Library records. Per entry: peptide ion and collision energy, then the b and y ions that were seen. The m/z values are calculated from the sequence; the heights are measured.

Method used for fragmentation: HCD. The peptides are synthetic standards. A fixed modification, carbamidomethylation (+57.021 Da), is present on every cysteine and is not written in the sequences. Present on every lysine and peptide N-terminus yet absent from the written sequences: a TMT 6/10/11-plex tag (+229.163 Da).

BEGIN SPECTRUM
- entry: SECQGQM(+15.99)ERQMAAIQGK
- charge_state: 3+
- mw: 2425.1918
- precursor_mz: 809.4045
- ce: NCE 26
M/Z	height	annotation
317.202	285	b1
376.276	428	y1
433.297	856	y2
446.245	428	b2
561.356	999	y3
606.275	285	b3
616.361	428	y9(2+)
674.440	571	y4
680.882	285	y10(2+)
734.334	428	b4
745.477	428	y5
791.356	285	b5
816.514	428	y6
818.429	143	y12(2+)
876.887	143	b13(2+)
919.414	571	b6
947.555	285	y7
1075.613	285	y8
END SPECTRUM

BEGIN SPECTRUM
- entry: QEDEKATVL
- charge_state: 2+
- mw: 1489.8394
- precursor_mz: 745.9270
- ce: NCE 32
M/Z	height	annotation
231.170	30	y2
358.229	200	b1
487.271	120	b2
544.803	190	b5(2+)
580.322	350	b6(2+)
602.298	460	b3
630.845	819	b7(2+)
680.380	999	b8(2+)
731.341	110	b4
760.513	90	y5
889.556	200	y6
1004.583	50	y7
1133.625	70	y8
END SPECTRUM

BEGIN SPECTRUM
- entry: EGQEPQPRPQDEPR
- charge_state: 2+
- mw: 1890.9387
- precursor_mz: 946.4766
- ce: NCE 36
M/Z	height	annotation
175.119	150	y1
272.172	999	y2
359.213	60	b1
401.214	390	y3
416.234	30	b2
516.241	20	y4
544.293	70	b3
576.304	20	b8(2+)
610.313	150	y10(2+)
673.335	250	b4
674.834	20	y11(2+)
741.353	110	y6
746.373	180	b11(2+)
767.374	210	y13(2+)
770.388	20	b5
810.894	70	b12(2+)
859.421	30	b13(2+)
898.447	100	b6
994.506	40	y8
995.500	20	b7
1151.601	50	b8
1219.618	100	y10
1491.739	470	b11
1620.781	160	b12
1717.834	10	b13
END SPECTRUM

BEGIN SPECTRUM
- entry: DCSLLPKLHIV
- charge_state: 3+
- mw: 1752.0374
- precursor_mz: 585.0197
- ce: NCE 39
M/Z	height	annotation
231.170	80	y2
345.197	100	b1
368.229	50	y3
505.228	100	b2
592.260	579	b3
636.873	999	b7(2+)
693.415	490	b8(2+)
705.344	749	b4
761.944	70	b9(2+)
818.428	310	b5
935.624	110	y6
1048.708	20	y7
END SPECTRUM

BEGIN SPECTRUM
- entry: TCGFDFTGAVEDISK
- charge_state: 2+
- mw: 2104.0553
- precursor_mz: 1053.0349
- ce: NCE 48
M/Z	height	annotation
331.218	619	b1
376.276	440	y1
463.308	420	y2
491.249	410	b2
548.270	370	b3
576.392	250	y3
691.419	60	y4
695.338	190	b4
810.365	999	b5
820.461	50	y5
919.530	20	y6
957.434	110	b6
1047.588	20	y8
1058.481	60	b7
1115.503	100	b8
1186.540	60	b9
1285.608	20	b10
END SPECTRUM

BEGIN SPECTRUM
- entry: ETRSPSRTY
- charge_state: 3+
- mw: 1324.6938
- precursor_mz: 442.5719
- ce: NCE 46
M/Z	height	annotation
182.081	340	y1
283.129	190	y2
308.684	310	b3(2+)
352.200	380	b4(2+)
359.213	999	b1
444.243	90	b6(2+)
460.260	649	b2
484.251	120	y8(2+)
526.262	330	y4
623.315	579	y5
710.347	290	y6
887.478	90	b6
END SPECTRUM

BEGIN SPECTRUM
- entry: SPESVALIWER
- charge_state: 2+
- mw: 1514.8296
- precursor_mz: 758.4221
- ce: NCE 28
M/Z	height	annotation
175.119	420	y1
304.162	30	y2
317.202	999	b1
490.241	70	y3
543.298	180	b3
600.325	60	y10(2+)
603.325	40	y4
630.330	50	b4
716.409	50	y5
729.398	110	b5
787.446	110	y6
800.435	150	b6
886.515	40	y7
913.519	180	b7
973.547	140	y8
1026.603	250	b8
1102.589	40	y9
1199.642	679	y10
1212.683	50	b9
1341.725	170	b10
END SPECTRUM

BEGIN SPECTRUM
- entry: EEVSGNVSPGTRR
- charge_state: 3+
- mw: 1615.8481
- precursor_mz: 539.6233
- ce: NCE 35
M/Z	height	annotation
175.119	354	y1
293.675	419	y5(2+)
337.191	354	y6(2+)
359.213	64	b1
386.725	64	y7(2+)
443.746	64	y8(2+)
472.257	129	y9(2+)
488.255	290	b2
489.289	64	y4
565.307	129	y11(2+)
586.342	580	y5
587.324	387	b3
629.829	161	y12(2+)
673.374	226	y6
674.356	193	b4
721.875	258	b12(2+)
731.377	999	b5
845.420	902	b6
944.489	129	b7
1031.521	97	b8
END SPECTRUM

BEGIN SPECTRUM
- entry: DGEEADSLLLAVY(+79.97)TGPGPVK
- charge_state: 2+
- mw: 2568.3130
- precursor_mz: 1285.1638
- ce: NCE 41
M/Z	height	annotation
345.197	280	b1
376.276	999	y1
475.344	70	y2
531.261	250	b3
572.397	280	y3
629.418	150	y4
660.304	230	b4
726.471	370	y5
731.341	100	b5
783.493	280	y6
846.368	709	b6
884.540	110	y7
933.400	370	b7
1046.484	370	b8
1159.568	290	b9
1272.652	170	b10
1343.689	80	b11
END SPECTRUM